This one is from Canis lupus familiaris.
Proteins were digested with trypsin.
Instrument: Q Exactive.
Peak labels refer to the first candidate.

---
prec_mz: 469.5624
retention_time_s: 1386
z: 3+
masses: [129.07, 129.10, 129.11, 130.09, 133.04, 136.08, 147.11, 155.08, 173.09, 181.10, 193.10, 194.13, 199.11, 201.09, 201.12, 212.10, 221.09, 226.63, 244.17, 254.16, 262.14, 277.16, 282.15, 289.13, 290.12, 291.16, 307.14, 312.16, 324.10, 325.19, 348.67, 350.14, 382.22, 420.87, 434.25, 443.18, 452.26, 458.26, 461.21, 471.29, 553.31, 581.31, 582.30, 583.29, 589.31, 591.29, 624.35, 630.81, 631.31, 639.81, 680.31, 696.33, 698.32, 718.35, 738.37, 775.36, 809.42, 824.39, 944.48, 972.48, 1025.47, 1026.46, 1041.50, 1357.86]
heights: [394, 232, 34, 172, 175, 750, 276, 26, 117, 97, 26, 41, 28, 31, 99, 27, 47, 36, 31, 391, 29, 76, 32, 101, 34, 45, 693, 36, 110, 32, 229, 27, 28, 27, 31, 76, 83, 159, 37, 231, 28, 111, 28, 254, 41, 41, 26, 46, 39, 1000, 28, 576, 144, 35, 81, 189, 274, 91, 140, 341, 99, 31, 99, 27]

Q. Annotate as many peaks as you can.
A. 147.11 y1 | 307.14 y2 | 583.29 y4 | 698.32 y5 | 1025.47 y8 | 591.29 y9++ | 639.81 y10++ | 129.07 b2 | 382.22 b4 | 824.39 b8 | 129.10 y1-H2O | 130.09 y1-NH3 | 289.13 y2-H2O | 290.12 y2-NH3 | 680.31 y5-H2O | 630.81 y10-H2O++ | 282.15 b6-NH3++ | 181.10 internal-PT-H2O | 199.11 internal-PT | 254.16 internal-PR | 324.10 internal-YC(cam) | 443.18 internal-PTED | 452.26 internal-PRPT | 581.31 internal-PRPTE | 696.33 internal-PRPTED | 133.04 C(cam) immonium | 136.08 Y immonium

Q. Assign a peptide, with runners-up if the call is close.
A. GAPRPTEDLYC(cam)K
Match confidence: almost certain, 99%

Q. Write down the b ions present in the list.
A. b2, b4 and b8.

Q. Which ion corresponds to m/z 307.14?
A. m/z 307.14 is due to y2, that is, the last 2 residues (CK), charge 1+.

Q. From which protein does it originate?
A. Laminin subunit alpha-5 (A0A8C0N1X1), residues 77 to 88; the same sequence is also encoded elsewhere (other genes: 3).

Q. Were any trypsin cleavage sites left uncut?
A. No.